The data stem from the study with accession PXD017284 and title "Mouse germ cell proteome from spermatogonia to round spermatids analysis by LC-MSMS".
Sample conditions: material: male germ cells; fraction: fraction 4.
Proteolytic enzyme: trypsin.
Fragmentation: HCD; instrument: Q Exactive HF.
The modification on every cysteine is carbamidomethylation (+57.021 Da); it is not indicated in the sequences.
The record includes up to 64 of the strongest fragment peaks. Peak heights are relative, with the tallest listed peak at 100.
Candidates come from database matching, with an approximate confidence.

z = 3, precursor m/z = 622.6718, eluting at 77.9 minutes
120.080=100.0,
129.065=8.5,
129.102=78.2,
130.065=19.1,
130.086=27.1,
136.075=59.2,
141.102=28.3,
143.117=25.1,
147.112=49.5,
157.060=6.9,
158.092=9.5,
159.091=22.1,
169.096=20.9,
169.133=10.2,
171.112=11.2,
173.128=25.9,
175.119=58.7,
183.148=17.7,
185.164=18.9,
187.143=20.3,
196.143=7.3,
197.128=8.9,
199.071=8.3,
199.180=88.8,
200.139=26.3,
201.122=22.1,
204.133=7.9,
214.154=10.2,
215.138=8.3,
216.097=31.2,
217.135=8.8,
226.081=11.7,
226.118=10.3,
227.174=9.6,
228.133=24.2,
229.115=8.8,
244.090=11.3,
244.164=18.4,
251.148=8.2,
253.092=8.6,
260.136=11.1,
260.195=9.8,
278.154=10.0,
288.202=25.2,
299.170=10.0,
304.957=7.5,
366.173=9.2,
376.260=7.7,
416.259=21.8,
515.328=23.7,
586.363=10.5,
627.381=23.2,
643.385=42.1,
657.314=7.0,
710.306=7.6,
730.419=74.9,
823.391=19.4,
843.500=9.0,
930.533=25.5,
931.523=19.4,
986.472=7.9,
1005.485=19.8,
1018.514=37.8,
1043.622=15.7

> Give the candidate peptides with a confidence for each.
NETLDHLISLSGAVQLR
Confidence: near certain, 99%

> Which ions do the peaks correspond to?
y(1)-NH3 = 158.092; y(1) = 175.119; a(2) = 216.097; b(2)-H2O = 226.081; internal GAV = 228.133; b(2) = 244.090; y(2) = 288.202; internal AVQ = 299.170; internal LDH = 366.173; y(3) = 416.259; y(4) = 515.328; y(5) = 586.363; y(6) = 643.385; b(6) = 710.306; y(7) = 730.419; b(7) = 823.391; y(8) = 843.500; y(9) = 930.533; b(9)-H2O = 1005.485; y(10) = 1043.622

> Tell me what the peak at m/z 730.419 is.
The ion y(7) accounts for m/z 730.419: the last 7 residues (SGAVQLR), charge 1+.

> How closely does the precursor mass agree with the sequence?
Theoretical m/z = 622.6742, thus error = -3.8 ppm.

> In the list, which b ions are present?
b2, b6 and b7.

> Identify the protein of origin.
F-box/WD repeat-containing protein 2 (Fbxw2, Q60584), residues 26 to 42.